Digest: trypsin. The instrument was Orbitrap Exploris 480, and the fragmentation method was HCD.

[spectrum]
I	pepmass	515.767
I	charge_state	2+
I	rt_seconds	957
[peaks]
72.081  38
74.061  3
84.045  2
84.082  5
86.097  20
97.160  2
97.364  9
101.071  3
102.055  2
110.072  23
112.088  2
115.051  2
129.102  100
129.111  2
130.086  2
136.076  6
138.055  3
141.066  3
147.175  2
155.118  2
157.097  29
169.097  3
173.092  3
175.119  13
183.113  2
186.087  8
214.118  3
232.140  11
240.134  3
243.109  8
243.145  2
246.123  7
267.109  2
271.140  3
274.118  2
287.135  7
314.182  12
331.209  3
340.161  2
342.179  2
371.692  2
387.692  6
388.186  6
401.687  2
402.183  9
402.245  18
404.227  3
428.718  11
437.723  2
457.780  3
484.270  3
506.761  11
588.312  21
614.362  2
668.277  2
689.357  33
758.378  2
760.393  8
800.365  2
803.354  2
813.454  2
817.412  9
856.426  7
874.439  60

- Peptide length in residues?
  It contains 12 residues.

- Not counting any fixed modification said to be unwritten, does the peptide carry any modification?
  Negative.

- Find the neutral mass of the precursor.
  1029.519 Da, found by subtracting 1.00728 from the m/z and multiplying the difference by 2.

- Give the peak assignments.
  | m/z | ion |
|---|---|
| 175.119 | y1 +R |
| 232.140 | y2 +G |
| 331.209 | y3 +V |
| 402.245 | y4 +A |
| 588.312 | y6 +AD |
| 689.357 | y7 +T |
| 760.393 | y8 +A |
| 817.412 | y9 +G |
| 874.439 | y10 +G |
| 437.723 | y10++ |
| 157.097 | b2 +GV |
| 214.118 | b3 +G |
| 271.140 | b4 +G |
| 342.179 | b5 +A |
| 314.182 | y3-NH3 |
| 371.692 | y8-H2O++ |
| 428.718 | y10-H2O++ |
| 129.102 | a2 |
| 243.145 | a4 |
| 506.761 | precursor-H2O++ |
| 115.051 | internal-GG |
| 173.092 | internal-AT |
| 186.087 | internal-GGA |
| 287.135 | internal-GGAT |
| 72.081 | imm. V |
| 74.061 | imm. T |
| 112.088 | imm. R-NH3 |

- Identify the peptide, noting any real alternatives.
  {"GVGGATADAVGR": "99%"}

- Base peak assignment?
  m/z 129.102 represents a2, namely the first 2 residues (GV), charge 1+, minus CO.

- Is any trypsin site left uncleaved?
  Zero missed sites.